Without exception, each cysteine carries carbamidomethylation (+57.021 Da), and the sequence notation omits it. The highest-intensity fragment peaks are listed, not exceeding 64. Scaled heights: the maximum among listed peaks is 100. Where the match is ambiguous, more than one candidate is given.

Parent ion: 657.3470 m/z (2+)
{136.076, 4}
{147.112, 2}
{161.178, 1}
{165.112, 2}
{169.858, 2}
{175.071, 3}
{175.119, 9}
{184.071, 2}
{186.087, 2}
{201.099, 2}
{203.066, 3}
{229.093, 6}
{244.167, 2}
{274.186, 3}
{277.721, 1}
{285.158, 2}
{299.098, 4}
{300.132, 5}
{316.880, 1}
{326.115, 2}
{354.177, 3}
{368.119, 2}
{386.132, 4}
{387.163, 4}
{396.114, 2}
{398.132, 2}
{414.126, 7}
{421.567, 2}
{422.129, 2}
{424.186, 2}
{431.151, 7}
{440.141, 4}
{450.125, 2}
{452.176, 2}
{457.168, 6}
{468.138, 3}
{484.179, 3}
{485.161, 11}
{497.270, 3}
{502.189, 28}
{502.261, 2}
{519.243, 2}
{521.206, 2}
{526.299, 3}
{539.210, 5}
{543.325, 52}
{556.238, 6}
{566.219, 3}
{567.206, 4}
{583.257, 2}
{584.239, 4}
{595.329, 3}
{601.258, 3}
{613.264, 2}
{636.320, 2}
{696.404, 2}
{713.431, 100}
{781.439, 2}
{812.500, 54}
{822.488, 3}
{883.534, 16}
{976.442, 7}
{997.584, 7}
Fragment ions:
mz,ion
175.119,y1+ +R
274.186,y2+ +V
543.325,y5+ +PAT
713.431,y7+ +GL
812.500,y8+ +V
883.534,y9+ +A
997.584,y10+ +N
203.066,b2+ +DS
431.151,b4+ +NN
502.189,b5+ +A
601.258,b6+ +V
526.299,y5-NH3+
696.404,y7-NH3+
299.098,b3-H2O+
414.126,b4-NH3+
484.179,b5-H2O+
485.161,b5-NH3+
175.071,a2+
186.087,int. NA
201.099,int. NN-CO
229.093,int. NN
285.158,int. NAV
300.132,int. NNA
387.163,int. SNNA
Candidate sequences:
- DSNNAVGLPATVR (0.99)
Monoisotopic mass: 1312.6735 Da
Error: +4.5 ppm
Protein match: Extracellular sulfatase Sulf-1 (Sulf1, Q8K007)
Location: 600-612
Organism: Mus musculus
Stretches of unproven order: D1-S2, G7-L8, P9-T11

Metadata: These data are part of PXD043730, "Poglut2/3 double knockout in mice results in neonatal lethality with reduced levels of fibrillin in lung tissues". The sample was obtained from Mus musculus. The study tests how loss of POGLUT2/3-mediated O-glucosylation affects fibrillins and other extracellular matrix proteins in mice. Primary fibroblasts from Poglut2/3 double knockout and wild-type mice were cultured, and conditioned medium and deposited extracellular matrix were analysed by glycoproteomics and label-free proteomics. Digestion: trypsin. Fragment spectra were generated by HCD and measured on Q Exactive.